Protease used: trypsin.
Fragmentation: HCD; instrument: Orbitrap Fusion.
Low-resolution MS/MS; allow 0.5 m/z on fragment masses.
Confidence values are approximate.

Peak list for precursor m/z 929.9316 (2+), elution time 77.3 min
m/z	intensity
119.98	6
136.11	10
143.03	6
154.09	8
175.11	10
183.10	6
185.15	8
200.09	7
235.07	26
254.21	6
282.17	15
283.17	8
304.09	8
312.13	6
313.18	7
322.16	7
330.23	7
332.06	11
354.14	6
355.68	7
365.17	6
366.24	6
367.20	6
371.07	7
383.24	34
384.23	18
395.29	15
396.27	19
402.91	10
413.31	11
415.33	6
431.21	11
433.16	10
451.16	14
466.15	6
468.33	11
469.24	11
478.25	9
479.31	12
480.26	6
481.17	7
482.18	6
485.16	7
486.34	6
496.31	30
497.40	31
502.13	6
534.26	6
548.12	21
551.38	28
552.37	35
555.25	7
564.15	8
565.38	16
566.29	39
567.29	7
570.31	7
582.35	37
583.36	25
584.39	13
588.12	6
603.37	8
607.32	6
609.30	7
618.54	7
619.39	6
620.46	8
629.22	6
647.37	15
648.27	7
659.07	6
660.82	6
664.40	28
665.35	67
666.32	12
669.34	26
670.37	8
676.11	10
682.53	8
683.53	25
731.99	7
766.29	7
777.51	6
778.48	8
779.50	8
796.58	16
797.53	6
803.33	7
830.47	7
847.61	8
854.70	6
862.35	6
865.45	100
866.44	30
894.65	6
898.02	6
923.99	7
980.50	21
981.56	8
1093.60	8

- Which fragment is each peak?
  136.11  imm Y
175.11  y1
235.07  b2
304.09  b3-H2O
322.16  b3
433.16  b4-H2O
451.16  b4
468.33  y3-NH3
548.12  b5-H2O
565.38  y4-NH3
566.29  b5
567.29  b5 isotope
582.35  y4
647.37  y11 2+ or b6-H2O
665.35  b6
666.32  b6 isotope
669.34  y5
670.37  y5 isotope
766.29  b7
865.45  y7
866.44  y7 isotope
980.50  y8
981.56  y8 isotope
1093.60  y9

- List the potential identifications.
  - SM[Oxidation]SEDVTLDPVSPFYR: 99%

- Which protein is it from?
  Phytoene dehydrogenase (HKX05_00510, A0A7Y7QWS8, Sphingomonas sanguinis), residues 73 to 88.

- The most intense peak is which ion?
  It is y7 at m/z 865.45: the last 7 residues (PVSPFYR), charge 1+.

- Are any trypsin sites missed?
  Missed sites: 0.